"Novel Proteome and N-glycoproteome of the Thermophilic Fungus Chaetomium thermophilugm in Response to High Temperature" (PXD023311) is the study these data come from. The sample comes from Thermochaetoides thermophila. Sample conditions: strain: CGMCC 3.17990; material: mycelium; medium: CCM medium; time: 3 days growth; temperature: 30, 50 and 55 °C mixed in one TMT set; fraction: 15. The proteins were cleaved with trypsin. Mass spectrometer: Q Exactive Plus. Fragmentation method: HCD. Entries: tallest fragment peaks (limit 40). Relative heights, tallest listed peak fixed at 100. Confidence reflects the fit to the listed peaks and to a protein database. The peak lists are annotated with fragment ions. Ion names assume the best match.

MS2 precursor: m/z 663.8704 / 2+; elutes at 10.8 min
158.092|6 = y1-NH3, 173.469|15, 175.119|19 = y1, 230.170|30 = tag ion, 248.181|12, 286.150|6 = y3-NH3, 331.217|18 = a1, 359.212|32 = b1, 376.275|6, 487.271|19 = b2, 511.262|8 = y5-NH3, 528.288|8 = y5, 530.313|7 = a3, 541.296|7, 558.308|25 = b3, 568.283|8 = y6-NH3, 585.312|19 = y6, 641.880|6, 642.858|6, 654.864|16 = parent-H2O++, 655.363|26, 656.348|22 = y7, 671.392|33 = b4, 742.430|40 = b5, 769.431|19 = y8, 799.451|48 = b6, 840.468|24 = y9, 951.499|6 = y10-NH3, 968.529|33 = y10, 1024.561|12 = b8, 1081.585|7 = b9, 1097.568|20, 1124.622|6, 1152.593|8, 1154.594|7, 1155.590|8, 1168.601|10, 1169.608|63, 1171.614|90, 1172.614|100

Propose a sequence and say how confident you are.
(+229.16)-EQALAGPQGAR
P(correct): 99%
Alternative assignments: -